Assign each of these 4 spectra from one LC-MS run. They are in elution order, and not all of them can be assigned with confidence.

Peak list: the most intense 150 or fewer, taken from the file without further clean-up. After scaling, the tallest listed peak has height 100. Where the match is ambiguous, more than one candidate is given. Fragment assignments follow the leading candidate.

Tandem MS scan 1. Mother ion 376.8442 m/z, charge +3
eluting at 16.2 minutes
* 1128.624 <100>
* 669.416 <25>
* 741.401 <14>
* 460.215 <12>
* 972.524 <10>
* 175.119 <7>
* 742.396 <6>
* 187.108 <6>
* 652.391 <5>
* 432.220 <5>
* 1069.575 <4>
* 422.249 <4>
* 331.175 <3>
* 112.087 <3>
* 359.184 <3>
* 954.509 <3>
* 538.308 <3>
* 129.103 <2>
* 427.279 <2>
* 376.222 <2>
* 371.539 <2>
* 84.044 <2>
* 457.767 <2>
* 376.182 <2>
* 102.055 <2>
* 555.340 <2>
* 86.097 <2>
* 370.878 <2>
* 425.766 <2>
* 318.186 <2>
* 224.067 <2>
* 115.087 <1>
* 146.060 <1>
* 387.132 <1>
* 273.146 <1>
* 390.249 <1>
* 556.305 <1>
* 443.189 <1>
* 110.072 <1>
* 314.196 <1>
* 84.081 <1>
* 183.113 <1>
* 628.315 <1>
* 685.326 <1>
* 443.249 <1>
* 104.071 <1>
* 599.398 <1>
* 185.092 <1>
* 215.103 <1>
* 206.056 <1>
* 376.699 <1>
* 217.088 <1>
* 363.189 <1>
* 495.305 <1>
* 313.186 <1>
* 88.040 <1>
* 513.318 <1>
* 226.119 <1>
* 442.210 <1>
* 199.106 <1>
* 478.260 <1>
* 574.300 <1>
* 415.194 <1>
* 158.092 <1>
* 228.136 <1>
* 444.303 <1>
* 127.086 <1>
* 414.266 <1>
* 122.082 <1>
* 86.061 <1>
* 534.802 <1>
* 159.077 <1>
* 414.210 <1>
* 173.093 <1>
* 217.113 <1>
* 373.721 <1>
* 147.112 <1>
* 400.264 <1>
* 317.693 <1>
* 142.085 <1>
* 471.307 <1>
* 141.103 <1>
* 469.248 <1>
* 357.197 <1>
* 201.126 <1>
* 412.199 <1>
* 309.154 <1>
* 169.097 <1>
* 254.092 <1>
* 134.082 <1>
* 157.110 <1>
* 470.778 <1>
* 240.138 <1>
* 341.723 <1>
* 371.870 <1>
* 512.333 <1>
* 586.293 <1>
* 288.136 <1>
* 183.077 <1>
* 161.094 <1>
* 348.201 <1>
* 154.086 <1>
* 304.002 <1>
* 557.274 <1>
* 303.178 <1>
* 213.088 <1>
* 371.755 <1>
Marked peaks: none
Peptide call: none found
A peptide near this m/z would explain some peaks: RSSEPQIRR (3+), giving 175.119 = y1, 331.175 = b3, 444.303 = y3, 460.215 = b4, 669.416 = y5, 685.326 = b6, 954.509 = b8, 972.524 = y8

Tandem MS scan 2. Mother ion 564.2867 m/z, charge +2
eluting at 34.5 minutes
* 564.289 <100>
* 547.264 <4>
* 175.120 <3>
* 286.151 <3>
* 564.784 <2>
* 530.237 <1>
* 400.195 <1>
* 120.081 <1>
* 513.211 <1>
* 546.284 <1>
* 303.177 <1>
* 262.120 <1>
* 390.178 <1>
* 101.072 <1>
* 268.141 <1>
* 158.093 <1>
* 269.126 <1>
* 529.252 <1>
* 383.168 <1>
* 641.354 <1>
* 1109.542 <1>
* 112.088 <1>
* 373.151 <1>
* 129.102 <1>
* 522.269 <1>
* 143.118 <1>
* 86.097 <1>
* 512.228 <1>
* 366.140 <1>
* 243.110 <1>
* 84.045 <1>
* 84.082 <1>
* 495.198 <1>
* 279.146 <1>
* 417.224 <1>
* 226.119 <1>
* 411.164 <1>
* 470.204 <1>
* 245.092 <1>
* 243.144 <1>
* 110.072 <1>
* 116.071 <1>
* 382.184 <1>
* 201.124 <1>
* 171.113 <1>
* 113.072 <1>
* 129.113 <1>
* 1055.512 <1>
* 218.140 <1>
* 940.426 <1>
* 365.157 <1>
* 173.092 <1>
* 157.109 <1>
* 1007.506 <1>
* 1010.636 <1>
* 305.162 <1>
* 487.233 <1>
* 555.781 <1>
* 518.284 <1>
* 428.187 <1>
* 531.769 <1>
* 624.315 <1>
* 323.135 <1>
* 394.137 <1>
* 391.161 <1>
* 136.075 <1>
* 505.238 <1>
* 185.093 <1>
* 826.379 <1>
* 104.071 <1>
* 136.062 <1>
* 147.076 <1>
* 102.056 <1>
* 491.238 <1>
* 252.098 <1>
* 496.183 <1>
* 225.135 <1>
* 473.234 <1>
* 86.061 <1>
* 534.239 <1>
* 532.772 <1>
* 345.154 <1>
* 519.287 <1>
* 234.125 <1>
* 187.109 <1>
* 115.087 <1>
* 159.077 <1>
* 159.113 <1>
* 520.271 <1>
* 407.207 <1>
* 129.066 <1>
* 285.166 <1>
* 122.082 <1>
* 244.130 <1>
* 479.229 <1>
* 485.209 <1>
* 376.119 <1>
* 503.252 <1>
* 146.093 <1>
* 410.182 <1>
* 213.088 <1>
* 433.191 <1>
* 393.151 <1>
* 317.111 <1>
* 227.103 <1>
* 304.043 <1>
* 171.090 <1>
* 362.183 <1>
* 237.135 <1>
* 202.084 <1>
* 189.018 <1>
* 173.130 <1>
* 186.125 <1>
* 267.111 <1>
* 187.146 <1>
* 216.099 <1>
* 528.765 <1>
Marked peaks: none
Peptide call: no peptide assigned

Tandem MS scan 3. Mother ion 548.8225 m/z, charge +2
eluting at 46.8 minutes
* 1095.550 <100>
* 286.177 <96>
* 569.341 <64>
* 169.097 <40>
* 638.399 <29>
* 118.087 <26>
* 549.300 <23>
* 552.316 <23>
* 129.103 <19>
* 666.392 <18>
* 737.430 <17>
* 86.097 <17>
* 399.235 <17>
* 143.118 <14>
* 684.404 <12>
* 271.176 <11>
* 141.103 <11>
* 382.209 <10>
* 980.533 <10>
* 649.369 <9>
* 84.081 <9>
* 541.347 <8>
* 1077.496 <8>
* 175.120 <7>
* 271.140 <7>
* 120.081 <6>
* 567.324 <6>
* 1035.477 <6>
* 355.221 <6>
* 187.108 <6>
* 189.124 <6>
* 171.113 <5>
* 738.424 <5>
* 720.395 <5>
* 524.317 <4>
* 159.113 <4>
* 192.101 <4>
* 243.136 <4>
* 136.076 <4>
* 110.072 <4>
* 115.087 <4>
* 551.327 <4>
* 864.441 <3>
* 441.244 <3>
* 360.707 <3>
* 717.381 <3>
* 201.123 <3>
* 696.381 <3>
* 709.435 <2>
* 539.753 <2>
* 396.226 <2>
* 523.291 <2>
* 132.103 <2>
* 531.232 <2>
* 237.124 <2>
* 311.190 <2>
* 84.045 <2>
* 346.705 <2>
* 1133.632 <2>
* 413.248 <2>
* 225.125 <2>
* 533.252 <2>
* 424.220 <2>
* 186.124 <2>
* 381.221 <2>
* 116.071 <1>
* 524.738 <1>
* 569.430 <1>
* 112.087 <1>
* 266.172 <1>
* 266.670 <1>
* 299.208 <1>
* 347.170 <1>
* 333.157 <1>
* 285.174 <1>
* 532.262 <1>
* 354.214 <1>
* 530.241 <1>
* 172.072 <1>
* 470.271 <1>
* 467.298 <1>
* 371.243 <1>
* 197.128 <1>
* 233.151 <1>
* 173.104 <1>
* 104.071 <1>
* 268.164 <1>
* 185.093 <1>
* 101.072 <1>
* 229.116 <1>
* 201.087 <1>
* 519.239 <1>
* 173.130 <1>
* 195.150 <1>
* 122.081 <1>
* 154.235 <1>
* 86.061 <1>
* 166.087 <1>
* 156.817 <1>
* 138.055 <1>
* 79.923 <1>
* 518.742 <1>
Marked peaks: none
Peptide call: unassigned

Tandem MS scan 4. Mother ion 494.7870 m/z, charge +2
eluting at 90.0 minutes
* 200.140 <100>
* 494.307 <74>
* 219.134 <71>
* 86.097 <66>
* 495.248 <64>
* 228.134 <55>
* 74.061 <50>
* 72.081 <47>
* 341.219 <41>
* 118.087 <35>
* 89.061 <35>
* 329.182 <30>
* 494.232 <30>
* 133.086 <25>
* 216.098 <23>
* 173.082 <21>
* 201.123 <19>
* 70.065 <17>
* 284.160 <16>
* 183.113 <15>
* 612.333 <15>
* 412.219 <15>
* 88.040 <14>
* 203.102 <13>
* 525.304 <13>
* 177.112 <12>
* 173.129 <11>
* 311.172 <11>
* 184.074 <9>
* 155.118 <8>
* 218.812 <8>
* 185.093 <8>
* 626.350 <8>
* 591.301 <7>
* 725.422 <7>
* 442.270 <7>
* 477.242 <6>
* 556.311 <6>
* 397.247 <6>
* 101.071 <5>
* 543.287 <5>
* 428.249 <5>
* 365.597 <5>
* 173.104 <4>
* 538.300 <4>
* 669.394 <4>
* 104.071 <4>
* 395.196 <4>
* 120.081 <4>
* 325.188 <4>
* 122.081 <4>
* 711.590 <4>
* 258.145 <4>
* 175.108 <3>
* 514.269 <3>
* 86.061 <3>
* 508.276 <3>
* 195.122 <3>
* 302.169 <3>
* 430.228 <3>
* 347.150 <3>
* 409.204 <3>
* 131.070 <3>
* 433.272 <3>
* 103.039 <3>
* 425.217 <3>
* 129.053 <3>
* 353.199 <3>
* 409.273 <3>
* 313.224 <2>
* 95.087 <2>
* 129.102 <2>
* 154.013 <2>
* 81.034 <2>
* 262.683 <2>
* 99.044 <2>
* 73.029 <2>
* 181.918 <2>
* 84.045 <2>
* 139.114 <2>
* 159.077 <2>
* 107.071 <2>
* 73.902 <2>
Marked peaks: 72.081 = imm(V), 74.061 = imm(T), 84.045 = imm(Q-NH3), 86.097 = imm(L/I), 101.071 = imm(Q), 118.087 = y1, 175.108 = internal TT-CO, 185.093 = internal TT-H2O, 200.140 = a2, 201.123 = y2-H2O, 203.102 = internal TT, 216.098 = internal SQ, 219.134 = y2, 228.134 = b2, 302.169 = y3-H2O, 311.172 = internal ISQ-H2O, 313.224 = a3, 329.182 = internal ISQ, 341.219 = b3, 428.249 = b4, 430.228 = internal SQLT, 442.270 = internal LISQ, 538.300 = b5-H2O, 556.311 = b5, 669.394 = b6
Peptide call: NLISQLTTV
How sure: very likely, 90%
Mass error: -0.6 ppm

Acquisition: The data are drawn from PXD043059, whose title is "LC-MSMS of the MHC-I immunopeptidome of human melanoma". Sampled organism(s): Homo sapiens. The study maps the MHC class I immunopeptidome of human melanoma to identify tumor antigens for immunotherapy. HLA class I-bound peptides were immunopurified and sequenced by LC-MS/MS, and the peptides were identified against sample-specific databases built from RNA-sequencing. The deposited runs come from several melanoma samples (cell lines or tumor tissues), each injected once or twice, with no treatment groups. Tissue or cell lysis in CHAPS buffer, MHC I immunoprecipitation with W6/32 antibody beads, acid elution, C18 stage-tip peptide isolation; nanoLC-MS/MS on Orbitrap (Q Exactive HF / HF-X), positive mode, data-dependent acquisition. Recorded for this sample: extract: MHC class I immunoprecipitated peptides. The workflow contained no protease digestion step.